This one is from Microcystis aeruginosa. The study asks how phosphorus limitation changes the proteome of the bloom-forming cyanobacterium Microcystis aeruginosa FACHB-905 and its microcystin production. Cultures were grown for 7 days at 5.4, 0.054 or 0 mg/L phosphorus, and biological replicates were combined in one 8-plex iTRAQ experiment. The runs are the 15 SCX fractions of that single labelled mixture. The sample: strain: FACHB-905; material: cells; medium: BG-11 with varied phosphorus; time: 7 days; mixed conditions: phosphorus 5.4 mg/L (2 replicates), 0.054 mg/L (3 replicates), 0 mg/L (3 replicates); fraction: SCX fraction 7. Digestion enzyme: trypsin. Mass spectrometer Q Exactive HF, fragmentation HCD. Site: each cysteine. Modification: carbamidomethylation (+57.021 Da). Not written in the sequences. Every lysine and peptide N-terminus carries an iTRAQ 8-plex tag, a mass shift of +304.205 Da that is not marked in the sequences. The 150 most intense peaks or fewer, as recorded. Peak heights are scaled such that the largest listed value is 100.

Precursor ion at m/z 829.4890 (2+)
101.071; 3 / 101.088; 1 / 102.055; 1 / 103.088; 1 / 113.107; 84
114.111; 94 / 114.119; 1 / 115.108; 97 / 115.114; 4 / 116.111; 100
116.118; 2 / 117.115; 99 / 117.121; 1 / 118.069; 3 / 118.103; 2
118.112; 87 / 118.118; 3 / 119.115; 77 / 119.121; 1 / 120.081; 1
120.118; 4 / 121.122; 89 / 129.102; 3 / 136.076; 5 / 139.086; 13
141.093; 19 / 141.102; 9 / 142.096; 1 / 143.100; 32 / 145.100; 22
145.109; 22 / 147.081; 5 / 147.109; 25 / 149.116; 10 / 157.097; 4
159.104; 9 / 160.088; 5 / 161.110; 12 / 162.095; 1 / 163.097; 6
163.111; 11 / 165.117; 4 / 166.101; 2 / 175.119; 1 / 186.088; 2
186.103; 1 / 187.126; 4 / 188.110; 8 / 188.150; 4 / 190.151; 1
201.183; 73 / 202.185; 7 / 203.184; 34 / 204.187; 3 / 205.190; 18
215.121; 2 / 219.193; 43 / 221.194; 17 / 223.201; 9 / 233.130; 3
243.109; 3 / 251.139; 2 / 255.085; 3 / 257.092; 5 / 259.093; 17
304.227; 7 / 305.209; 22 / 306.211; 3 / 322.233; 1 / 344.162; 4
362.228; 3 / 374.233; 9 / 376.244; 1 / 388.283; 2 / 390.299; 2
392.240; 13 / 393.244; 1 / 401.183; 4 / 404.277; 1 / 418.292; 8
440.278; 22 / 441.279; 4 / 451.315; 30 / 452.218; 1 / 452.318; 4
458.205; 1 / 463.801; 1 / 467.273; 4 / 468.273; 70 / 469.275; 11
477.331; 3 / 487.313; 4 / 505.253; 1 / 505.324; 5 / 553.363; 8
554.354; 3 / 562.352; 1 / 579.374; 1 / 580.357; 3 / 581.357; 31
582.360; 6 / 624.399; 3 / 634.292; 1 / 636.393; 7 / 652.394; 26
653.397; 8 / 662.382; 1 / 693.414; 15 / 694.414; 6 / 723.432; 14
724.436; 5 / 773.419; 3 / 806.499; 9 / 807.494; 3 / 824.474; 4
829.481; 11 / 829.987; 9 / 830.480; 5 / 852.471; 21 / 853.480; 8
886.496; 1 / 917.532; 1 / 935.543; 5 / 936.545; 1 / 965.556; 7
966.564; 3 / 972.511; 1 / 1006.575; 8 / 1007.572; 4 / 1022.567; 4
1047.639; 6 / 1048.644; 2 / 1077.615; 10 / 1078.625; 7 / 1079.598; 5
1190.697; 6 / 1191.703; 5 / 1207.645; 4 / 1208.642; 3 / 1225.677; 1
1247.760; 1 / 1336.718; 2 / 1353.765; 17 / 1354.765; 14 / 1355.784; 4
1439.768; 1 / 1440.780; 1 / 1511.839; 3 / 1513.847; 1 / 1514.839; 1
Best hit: YLAAELGGQK
Confidence: near certain, 99%
PTMs: only the fixed ones | Molecular formula: C61[13C]14H124N18[15N]2O21 | Theoretical neutral mass: 1656.9660 Da | Mass error: -1.6 ppm | Intensity explained: 65% | Backbone bonds with an ion: 9 of 9 | From protein: Enoyl-[acyl-carrier-protein] reductase [NADH] (MAE_01820, B0JRF9) | Protein's organism: Microcystis aeruginosa | Precursor neutral mass: 1656.963 Da
Ion assignments: 451.315 y1; 579.374 y2; 636.393 y3; 693.414 y4; 806.499 y5; 935.543 y6; 1006.575 y7; 1077.615 y8; 1190.697 y9; 468.273 b1; 581.357 b2; 652.394 b3; 723.432 b4; 852.471 b5; 965.556 b6; 1022.567 b7; 1079.598 b8; 1207.645 b9; 562.352 y2-NH3; 917.532 y6-H2O; 440.278 a1; 553.363 a2; 624.399 a3; 824.474 a5; 829.481 prec(2+); 243.109 int GGQ; 101.071 imm. Q; 102.055 imm. E; 136.076 imm. Y; 305.209 whole tag; 113.107 reporter; 114.111 reporter; 114.119 reporter; 115.108 reporter; 115.114 reporter; 116.111 reporter; 116.118 reporter; 117.115 reporter; 117.121 reporter; 118.103 reporter; 118.112 reporter; 118.118 reporter; 119.115 reporter; 119.121 reporter; 120.118 reporter; 121.122 reporter; 306.211 whole tag iso1; 441.279 a1 iso1; 452.318 y1 iso1; 469.275 b1 iso1; 582.360 b2 iso1; 653.397 b3 iso1; 694.414 y4 iso1; 724.436 b4 iso1; 829.987 prec(2+) iso1; 853.480 b5 iso1; 936.545 y6 iso1; 966.564 b6 iso1; 1007.572 y7 iso1; 1078.625 y8 iso1; 1191.703 y9 iso1; 1208.642 b9 iso1